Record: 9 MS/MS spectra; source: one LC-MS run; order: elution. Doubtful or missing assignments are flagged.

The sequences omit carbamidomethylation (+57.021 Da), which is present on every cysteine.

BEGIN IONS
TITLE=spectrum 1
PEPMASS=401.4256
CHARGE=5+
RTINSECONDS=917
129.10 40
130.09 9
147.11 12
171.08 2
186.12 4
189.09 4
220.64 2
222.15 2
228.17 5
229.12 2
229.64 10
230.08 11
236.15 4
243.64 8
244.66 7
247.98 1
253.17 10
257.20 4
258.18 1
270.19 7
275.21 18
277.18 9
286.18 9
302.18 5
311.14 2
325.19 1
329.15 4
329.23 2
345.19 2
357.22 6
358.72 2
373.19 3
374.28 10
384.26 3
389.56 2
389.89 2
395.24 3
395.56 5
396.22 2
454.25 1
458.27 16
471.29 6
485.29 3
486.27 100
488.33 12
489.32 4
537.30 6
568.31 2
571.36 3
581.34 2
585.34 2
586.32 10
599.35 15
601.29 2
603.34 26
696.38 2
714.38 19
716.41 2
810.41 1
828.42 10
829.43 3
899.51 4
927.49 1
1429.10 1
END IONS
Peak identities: none made
Candidate sequences: none found

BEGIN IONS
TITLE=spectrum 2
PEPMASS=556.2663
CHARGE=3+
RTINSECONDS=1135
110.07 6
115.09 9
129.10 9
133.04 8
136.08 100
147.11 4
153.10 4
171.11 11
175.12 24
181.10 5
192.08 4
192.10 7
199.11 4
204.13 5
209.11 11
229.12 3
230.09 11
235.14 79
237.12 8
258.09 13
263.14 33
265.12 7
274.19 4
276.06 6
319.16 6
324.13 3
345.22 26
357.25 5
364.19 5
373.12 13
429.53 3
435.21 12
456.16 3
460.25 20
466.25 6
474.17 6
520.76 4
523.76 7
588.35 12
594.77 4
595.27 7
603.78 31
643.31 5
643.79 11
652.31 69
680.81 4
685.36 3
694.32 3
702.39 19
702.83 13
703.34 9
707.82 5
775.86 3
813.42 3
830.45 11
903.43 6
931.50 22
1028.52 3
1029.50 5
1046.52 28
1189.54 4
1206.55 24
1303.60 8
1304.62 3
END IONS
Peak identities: y1 = 175.12 | y2 = 274.19 | y3 = 345.22 | y4 = 460.25 | y5 = 588.35 | y6 = 702.39 | y7 = 830.45 | y8 = 931.50 | y8++ = 466.25 | y9 = 1046.52 | y9++ = 523.76 | y10 = 1206.55 | y10++ = 603.78 | y11 = 1303.60 | y11++ = 652.31 | y11+++ = 435.21 | y12++ = 702.83 | b2 = 263.14 | b3 = 364.19 | y6-NH3 = 685.36 | y7-NH3 = 813.42 | y9-H2O = 1028.52 | y9-NH3 = 1029.50 | y10-H2O++ = 594.77 | y11-H2O++ = 643.31 | y11-NH3++ = 643.79 | y12-NH3++ = 694.32 | b10-H2O = 1189.54 | b10-H2O++ = 595.27 | a2 = 235.14 | int. AV = 171.11 | int. TP-H2O = 181.10 | int. TP = 199.11 | int. PC-CO = 230.09 | int. YT-CO = 237.12 | int. PC = 258.09 | int. YT = 265.12 | int. CD = 276.06 | int. PCD = 373.12 | int. TPCD = 474.17 | imm C(cam) = 133.04 | imm Y = 136.08
Candidate sequences:
- VYTPCDTQNKDAVR (prob. 99%)
Formula: C69H111N21O25S
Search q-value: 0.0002
Residues whose order the peaks leave open: V1-Y2

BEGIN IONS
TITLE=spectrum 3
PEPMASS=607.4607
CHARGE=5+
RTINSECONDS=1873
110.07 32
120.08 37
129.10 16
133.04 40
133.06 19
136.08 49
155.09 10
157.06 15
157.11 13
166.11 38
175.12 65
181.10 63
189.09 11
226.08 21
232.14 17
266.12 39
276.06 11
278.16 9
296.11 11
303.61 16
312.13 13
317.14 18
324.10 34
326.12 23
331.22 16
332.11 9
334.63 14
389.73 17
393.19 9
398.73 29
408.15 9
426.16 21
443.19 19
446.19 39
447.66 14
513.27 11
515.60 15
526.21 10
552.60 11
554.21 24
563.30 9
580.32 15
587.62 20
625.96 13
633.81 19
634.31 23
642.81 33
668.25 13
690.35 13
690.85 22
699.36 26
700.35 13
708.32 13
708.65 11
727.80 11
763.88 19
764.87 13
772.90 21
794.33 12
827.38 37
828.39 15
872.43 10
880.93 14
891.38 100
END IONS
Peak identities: y1 = 175.12 | y2 = 331.22 | y2++ = 166.11 | y6++ = 398.73 | y8++ = 513.27 | y10++ = 642.81 | y11++ = 699.36 | y12++ = 772.90 | y12+++ = 515.60 | y14++ = 880.93 | y14+++ = 587.62 | y15+++ = 625.96 | y17+++ = 708.32 | y20+++ = 827.38 | b2 = 266.12 | b3 = 426.16 | b4 = 554.21 | b5 = 668.25 | b5++ = 334.63 | y1-H2O = 157.11 | y6-H2O++ = 389.73 | y10-H2O++ = 633.81 | y10-NH3++ = 634.31 | y11-H2O++ = 690.35 | y11-NH3++ = 690.85 | y12-H2O++ = 763.88 | b3-H2O = 408.15 | b5-NH3++ = 326.12 | b7-NH3++ = 447.66 | int. N[Deamidated]C = 276.06 | int. DSE = 332.11 | imm H = 110.07 | imm F = 120.08 | imm C(cam) = 133.04
Candidate sequences:
- HQCQNQN[Deamidated]CSDSEFLCVNDRPPDRR (prob. 75%)
- HQCQNQ[Deamidated]NCSDSEFLCVNDRPPDRR (prob. 10%)
- anything else (prob. 15%)

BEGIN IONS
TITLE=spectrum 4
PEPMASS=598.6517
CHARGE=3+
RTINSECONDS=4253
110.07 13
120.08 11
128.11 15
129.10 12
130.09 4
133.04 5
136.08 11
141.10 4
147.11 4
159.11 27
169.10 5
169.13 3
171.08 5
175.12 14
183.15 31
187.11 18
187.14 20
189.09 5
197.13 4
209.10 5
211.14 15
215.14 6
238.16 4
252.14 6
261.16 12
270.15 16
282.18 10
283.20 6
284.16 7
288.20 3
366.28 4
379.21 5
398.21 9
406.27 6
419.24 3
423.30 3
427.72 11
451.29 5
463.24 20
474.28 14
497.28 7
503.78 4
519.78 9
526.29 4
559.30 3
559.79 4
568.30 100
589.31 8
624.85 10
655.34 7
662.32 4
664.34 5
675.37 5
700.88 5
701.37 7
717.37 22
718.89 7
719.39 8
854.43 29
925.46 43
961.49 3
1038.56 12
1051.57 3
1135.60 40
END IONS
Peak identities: y1 = 147.11 | y2 = 261.16 | b2 = 211.14 | b8 = 925.46 | b8++ = 463.24 | b9 = 1038.56 | b9++ = 519.78 | b10 = 1135.60 | b10++ = 568.30 | y1-H2O = 129.10 | y1-NH3 = 130.09 | b10-H2O++ = 559.30 | b10-NH3++ = 559.79 | a2 = 183.15 | imm H = 110.07 | imm F = 120.08 | imm Y = 136.08
Candidate sequences:
- IPHYSNGRLPFFTNK with an M+3 precursor (prob. 35%)
- anything else (prob. 65%)

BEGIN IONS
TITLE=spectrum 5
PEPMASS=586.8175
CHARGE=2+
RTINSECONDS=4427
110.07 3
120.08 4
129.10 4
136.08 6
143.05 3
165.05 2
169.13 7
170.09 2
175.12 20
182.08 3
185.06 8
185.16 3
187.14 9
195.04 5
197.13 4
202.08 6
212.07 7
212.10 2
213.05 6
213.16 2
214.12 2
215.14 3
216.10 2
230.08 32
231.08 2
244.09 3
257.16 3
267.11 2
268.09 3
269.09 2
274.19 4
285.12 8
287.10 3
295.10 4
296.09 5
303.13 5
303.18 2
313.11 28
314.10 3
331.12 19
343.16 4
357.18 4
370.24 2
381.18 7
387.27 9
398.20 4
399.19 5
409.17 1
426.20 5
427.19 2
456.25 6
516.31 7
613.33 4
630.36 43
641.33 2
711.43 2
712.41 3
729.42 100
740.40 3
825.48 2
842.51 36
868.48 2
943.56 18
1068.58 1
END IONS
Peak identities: y1 = 175.12 | y2 = 274.19 | y3 = 387.27 | y4 = 516.31 | y5 = 630.36 | y6 = 729.42 | y7 = 842.51 | y8 = 943.56 | b2 = 230.08 | b3 = 331.12 | y2-NH3 = 257.16 | y3-NH3 = 370.24 | y5-NH3 = 613.33 | y6-NH3 = 712.41 | y7-NH3 = 825.48 | b2-H2O = 212.07 | b2-NH3 = 213.05 | b3-H2O = 313.11 | b3-NH3 = 314.10 | b4-H2O = 426.20 | a2 = 202.08 | a3 = 303.13 | int. IV-CO = 185.16 | int. TI-CO = 187.14 | int. TI-H2O = 197.13 | int. IV = 213.16 | int. VN = 214.12 | int. TI = 215.14 | int. NT = 216.10 | int. NE = 244.09 | int. VNE = 343.16 | int. NEL = 357.18 | int. IVNE = 456.25
Candidate sequences:
- N[Deamidated]NTIVNELVR (prob. 70%)
- NN[Deamidated]TIVNELVR (prob. 30%)
The doubt is over which residue is modified.

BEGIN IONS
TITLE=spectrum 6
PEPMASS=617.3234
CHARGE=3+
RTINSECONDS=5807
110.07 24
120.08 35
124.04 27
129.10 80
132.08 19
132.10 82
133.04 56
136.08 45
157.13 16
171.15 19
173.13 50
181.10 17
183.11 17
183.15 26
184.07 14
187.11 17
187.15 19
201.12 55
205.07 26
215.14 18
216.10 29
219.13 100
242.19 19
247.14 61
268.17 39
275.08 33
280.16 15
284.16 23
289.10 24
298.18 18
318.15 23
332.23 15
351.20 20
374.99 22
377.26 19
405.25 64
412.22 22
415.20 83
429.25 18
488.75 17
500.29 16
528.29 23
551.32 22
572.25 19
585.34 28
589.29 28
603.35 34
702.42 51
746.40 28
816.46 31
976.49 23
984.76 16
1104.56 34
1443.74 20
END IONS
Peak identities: y1 = 132.10 | y2 = 219.13 | y7 = 746.40 | b2 = 242.19 | b3 = 405.25 | b5 = 603.35 | b6 = 702.42 | b7 = 816.46 | b8 = 976.49 | b8++ = 488.75 | b9 = 1104.56 | y2-H2O = 201.12 | b5-H2O = 585.34 | a3 = 377.26 | int. PLG = 268.17 | int. PTV-H2O = 280.16 | int. PTV = 298.18 | int. LGM[Oxidation] = 318.15 | int. PTVN = 412.22 | int. PLGM[Oxidation] = 415.20 | int. PLGM[Oxidation]I = 528.29 | int. PTVNC = 572.25 | imm C(cam) = 133.04 | imm Y = 136.08
Candidate sequences:
- KIYPTVNCQPLGM[Oxidation]ISL (prob. 85%)
- KIYPTVNCQP[Oxidation]LGMISL (prob. 15%)
The doubt is over which residue is modified.
Formula: C82H136N20O24S2
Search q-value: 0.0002
Residues whose order the peaks leave open: K1-I2, P4-T5, P10-I14

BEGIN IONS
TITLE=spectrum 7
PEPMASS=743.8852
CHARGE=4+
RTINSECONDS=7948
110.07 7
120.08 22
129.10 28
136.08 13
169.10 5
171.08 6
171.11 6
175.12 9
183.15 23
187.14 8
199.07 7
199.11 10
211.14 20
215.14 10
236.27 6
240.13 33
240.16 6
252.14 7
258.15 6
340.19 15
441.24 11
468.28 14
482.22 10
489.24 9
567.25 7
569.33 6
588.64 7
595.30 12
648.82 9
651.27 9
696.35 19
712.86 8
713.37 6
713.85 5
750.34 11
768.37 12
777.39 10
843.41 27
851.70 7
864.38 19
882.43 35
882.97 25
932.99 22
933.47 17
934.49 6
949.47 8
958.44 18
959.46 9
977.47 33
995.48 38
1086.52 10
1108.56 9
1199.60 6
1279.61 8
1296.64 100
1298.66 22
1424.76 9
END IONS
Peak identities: y1 = 175.12 | y3 = 482.22 | y4 = 595.30 | y5 = 696.35 | y6 = 843.41 | y7 = 958.44 | y8 = 1086.52 | y9 = 1199.60 | y10 = 1296.64 | y10++ = 648.82 | y11 = 1424.76 | y11++ = 712.86 | y12++ = 777.39 | y14+++ = 588.64 | y15++ = 932.99 | b9 = 995.48 | b10 = 1108.56 | b24+++ = 933.47 | y10-NH3 = 1279.61 | y12-H2O++ = 768.37 | b2-H2O = 199.07 | b6-H2O = 651.27 | b7-H2O = 750.34 | b8-H2O = 864.38 | b9-H2O = 977.47 | b9-H2O++ = 489.24 | int. TP-CO = 171.11 | int. PL-CO = 183.15 | int. IT-CO = 187.14 | int. TP = 199.11 | int. PL = 211.14 | int. IT = 215.14 | int. EK-H2O = 240.13 | int. EK = 258.15 | int. PLE = 340.19 | int. TPLE = 441.24 | int. PLEK = 468.28 | imm H = 110.07 | imm F = 120.08
Candidate sequences:
- ESVTDHVNLITPLEKPLQN[Deamidated]FTLCFR (prob. 98%)
Formula: C133H210N34O41S
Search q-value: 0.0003
Residues whose order the peaks leave open: E1-L9, P12-L13, C23-F24

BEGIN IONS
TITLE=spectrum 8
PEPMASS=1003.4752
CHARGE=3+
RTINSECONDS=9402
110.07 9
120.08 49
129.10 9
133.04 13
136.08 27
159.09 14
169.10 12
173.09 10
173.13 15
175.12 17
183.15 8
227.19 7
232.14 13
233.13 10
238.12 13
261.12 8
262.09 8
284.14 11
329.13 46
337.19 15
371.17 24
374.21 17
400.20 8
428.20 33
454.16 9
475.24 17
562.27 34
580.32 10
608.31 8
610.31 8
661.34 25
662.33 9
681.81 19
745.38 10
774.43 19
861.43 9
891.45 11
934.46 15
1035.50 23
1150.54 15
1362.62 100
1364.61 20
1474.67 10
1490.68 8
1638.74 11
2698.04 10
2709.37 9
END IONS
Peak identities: y1 = 175.12 | y2 = 232.14 | y4 = 475.24 | y5 = 562.27 | y6 = 661.34 | y7 = 774.43 | y8 = 934.46 | y9 = 1035.50 | y10 = 1150.54 | y12 = 1362.62 | y12++ = 681.81 | y13 = 1490.68 | a2 = 173.13 | int. PA = 169.10 | int. PY-CO = 233.13 | int. PY = 261.12 | int. TC = 262.09 | int. PW = 284.14 | int. PAC = 329.13 | int. PWS = 371.17 | int. PYL = 374.21 | int. PACV = 428.20 | imm F = 120.08 | imm C(cam) = 133.04 | imm Y = 136.08 | imm W = 159.09
Candidate sequences:
- SIPACVPWSPYLFQPN[Deamidated]DTCIVSGWGR (prob. 90%)
Formula: C137H198N34O39S2
Residues whose order the peaks leave open: S1-F13, P15-N16, G23-W24

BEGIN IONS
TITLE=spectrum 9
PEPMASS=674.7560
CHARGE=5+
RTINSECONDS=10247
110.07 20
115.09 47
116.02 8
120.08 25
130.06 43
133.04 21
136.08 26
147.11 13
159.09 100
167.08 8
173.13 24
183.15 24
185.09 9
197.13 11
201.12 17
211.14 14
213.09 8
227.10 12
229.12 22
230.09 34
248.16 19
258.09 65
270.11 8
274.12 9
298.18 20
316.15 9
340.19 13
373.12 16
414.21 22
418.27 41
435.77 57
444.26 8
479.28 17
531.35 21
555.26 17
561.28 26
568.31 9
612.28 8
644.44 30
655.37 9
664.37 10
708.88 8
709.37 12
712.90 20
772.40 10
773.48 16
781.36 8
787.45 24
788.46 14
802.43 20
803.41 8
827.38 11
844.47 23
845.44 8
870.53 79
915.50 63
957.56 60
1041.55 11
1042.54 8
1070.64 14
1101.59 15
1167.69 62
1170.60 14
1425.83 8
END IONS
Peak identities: y1 = 147.11 | y2 = 248.16 | y4 = 418.27 | y5 = 531.35 | y6 = 644.44 | y7 = 773.48 | y8 = 870.53 | y8++ = 435.77 | y9 = 957.56 | y9++ = 479.28 | y10 = 1070.64 | y11 = 1167.69 | y12++ = 664.37 | y13++ = 712.90 | b3 = 414.21 | b4 = 561.28 | b6 = 787.45 | b7 = 844.47 | b8 = 915.50 | b9 = 1101.59 | b12++ = 708.88 | y4-NH3++ = 201.12 | y12-H2O++ = 655.37 | b10-H2O = 1170.60 | int. SP-H2O = 167.08 | int. PL-CO = 183.15 | int. SP = 185.09 | int. PL = 211.14 | int. DP = 213.09 | int. PE = 227.10 | int. LN[Deamidated] = 229.12 | int. PC-CO = 230.09 | int. PC = 258.09 | int. WS = 274.12 | int. PLS = 298.18 | int. SLN[Deamidated] = 316.15 | int. PEL = 340.19 | int. DPC = 373.12 | int. PCPLS = 555.26 | imm H = 110.07 | imm F = 120.08 | imm C(cam) = 133.04 | imm Y = 136.08 | imm W = 159.09
Candidate sequences:
- LYHFLLGAWSLN[Deamidated]ATELDPCPLSPELLGLTK (prob. 60%)
- LYHFLLGAWSLNATELDPCPLSPELLGLTK with an M+1 precursor (prob. 25%)
Either deamidation, or the instrument picked a heavier isotope.

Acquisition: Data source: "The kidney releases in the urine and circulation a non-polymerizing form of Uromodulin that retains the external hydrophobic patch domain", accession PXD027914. Derived from Homo sapiens. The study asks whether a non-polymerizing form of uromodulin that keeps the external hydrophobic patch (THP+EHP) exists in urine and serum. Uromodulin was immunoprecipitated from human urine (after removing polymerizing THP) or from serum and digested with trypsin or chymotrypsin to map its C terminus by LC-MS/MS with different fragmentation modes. Sample conditions: material: urine; method: Orbitrap Exploris 480, FAIMS 3 compensation voltages, 180 min gradient. Cleavage enzyme: trypsin. Fragmentation type: HCD.